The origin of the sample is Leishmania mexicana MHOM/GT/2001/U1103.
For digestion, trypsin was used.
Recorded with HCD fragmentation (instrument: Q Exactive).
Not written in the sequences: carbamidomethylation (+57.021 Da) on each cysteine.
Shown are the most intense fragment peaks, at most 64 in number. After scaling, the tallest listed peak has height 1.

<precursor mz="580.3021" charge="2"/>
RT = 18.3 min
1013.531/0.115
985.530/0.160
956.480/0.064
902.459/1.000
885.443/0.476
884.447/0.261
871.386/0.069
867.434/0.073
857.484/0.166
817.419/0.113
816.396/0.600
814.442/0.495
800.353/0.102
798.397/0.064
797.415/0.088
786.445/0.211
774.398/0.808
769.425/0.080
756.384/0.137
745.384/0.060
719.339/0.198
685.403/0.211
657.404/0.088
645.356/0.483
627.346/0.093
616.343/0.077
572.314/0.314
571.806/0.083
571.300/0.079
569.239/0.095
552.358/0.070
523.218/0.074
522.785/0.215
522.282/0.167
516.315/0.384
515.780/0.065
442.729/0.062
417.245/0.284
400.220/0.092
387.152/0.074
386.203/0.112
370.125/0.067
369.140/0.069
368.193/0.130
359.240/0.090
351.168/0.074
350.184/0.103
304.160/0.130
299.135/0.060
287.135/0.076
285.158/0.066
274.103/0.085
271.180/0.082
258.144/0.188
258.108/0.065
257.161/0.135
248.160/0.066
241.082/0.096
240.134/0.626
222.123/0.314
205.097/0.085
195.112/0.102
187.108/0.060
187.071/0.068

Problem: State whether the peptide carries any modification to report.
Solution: No, none.

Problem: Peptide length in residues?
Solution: It contains 9 residues.

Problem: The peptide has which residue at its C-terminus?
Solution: Arginine, symbol R.

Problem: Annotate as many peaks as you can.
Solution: 304.160 (y2 +ER) | 417.245 (y3 +L) | 516.315 (y4 +V) | 645.356 (y5 +E) | 774.398 (y6 +E) | 902.459 (y7 +Q) | 515.780 (y8²⁺ +K) | 258.144 (b2 +EK) | 386.203 (b3 +Q) | 287.135 (y2-NH3) | 400.220 (y3-NH3) | 627.346 (y5-H2O) | 756.384 (y6-H2O) | 884.447 (y7-H2O) | 442.729 (y7-H2O²⁺) | 1013.531 (y8-NH3) | 240.134 (b2-H2O) | 368.193 (b3-H2O) | 571.300 (precursor-H2O²⁺) | 257.161 (int. KQ) | 258.108 (int. QE) | 369.140 (int. QEE-H2O) | 387.152 (int. QEE) | 571.806 (precursor-H2O²⁺ isotope)

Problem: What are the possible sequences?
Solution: EKQEEVLER (confidence 99%)

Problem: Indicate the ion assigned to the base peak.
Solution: mz=902.459; ion=y7; description=the last 7 residues (QEEVLER), charge 1+

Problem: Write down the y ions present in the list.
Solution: y2, y3, y4, y5, y6, y7 and y8.